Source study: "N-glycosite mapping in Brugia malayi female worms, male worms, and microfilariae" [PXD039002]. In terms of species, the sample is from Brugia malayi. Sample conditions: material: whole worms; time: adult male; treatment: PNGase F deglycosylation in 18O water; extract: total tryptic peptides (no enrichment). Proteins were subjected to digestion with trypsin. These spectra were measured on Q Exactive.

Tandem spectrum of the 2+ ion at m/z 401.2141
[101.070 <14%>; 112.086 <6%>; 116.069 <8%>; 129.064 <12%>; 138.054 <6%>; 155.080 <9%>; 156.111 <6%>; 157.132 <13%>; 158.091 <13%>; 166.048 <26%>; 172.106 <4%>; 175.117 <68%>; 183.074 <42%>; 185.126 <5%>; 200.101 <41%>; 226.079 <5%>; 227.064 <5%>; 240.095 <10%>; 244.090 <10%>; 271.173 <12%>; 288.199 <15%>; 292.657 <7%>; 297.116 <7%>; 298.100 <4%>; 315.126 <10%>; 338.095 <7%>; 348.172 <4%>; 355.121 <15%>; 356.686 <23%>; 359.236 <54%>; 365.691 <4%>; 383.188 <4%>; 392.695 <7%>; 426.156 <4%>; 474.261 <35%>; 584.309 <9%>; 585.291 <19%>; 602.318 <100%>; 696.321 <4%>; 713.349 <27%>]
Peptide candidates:
1. AQQDAIR (99%)
Modifications: none; Elemental formula: C32H56N12O12; Precursor mass error: -0.5 ppm; Matched intensity: 81%; Observed mass: 800.414 Da; Stretches of unproven order: none
Identified fragments:
* 175.117 = y1
* 288.199 = y2
* 359.236 = y3
* 474.261 = y4
* 602.318 = y5
* 365.691 = y6^2
* 200.101 = b2
* 158.091 = y1-NH3
* 271.173 = y2-NH3
* 584.309 = y5-H2O
* 585.291 = y5-NH3
* 292.657 = y5-H2O^2
* 713.349 = y6-NH3
* 356.686 = y6-H2O^2
* 183.074 = b2-NH3
* 426.156 = b4-NH3
* 172.106 = a2
* 392.695 = precursor-NH3^2
* 157.132 = int AI-CO
* 185.126 = int AI
* 244.090 = int QD
* 315.126 = int QDA
* 101.070 = immonium Q
* 112.086 = immonium R-NH3